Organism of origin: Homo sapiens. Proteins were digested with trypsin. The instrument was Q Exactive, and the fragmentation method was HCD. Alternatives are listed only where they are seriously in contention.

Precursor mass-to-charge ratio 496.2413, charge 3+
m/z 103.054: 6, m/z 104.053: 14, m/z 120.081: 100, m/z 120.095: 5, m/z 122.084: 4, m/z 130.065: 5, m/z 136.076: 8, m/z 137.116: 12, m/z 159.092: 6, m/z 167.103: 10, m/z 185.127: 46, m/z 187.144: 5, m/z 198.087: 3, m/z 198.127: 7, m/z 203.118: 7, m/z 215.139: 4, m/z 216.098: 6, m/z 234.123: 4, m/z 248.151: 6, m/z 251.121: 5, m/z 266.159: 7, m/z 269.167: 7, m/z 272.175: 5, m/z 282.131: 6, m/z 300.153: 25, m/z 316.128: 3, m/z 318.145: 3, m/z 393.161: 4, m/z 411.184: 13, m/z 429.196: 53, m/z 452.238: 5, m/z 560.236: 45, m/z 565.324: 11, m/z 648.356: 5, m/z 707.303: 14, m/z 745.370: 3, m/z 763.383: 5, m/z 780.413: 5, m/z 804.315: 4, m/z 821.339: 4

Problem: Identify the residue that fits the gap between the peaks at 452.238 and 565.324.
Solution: A gap of 113.086 fits leucine or isoleucine (L/I), residue mass 113.084.

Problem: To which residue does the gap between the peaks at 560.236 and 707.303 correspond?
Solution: The gap amounts to 147.067; the matching residue is phenylalanine (F) at residue mass 147.068.

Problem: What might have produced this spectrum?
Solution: K[Label:13C(6)15N(2)]EWLTNFMEDR[Label:13C(6)15N(4)]
Chance of being right: 99%
Other candidates: nothing close

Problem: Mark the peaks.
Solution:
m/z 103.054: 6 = none, m/z 104.053: 14 = imm(M), m/z 120.081: 100 = imm(F), m/z 120.095: 5 = none, m/z 122.084: 4 = none, m/z 130.065: 5 = none, m/z 136.076: 8 = none, m/z 137.116: 12 = none, m/z 159.092: 6 = imm(W), m/z 167.103: 10 = none, m/z 185.127: 46 = y1, m/z 187.144: 5 = internal LT-CO, m/z 198.087: 3 = internal TN-H2O, m/z 198.127: 7 = none, m/z 203.118: 7 = none, m/z 215.139: 4 = internal LT, m/z 216.098: 6 = internal TN, m/z 234.123: 4 = none, m/z 248.151: 6 = b2-H2O, m/z 251.121: 5 = none, m/z 266.159: 7 = b2, m/z 269.167: 7 = none, m/z 272.175: 5 = none, m/z 282.131: 6 = none, m/z 300.153: 25 = y2, m/z 316.128: 3 = internal EW, m/z 318.145: 3 = none, m/z 393.161: 4 = internal NFM, m/z 411.184: 13 = y6^2+, m/z 429.196: 53 = y3, m/z 452.238: 5 = b3, m/z 560.236: 45 = y4, m/z 565.324: 11 = b4, m/z 648.356: 5 = b5-H2O, m/z 707.303: 14 = y5, m/z 745.370: 3 = none, m/z 763.383: 5 = b6-NH3, m/z 780.413: 5 = b6, m/z 804.315: 4 = y6-NH3, m/z 821.339: 4 = y6

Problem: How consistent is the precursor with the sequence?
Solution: By calculation the m/z is 496.2420, which means an error of -1.4 ppm.

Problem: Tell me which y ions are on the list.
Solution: y1, y2, y3, y4, y5 and y6.

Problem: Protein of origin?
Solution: DNA topoisomerase 2-alpha (TOP2A, P11388), residues 662 to 672; the same sequence is also encoded elsewhere (other genes: 1).

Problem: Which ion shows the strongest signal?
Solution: Peak m/z 120.081 -> imm(F): the immonium ion of phenylalanine.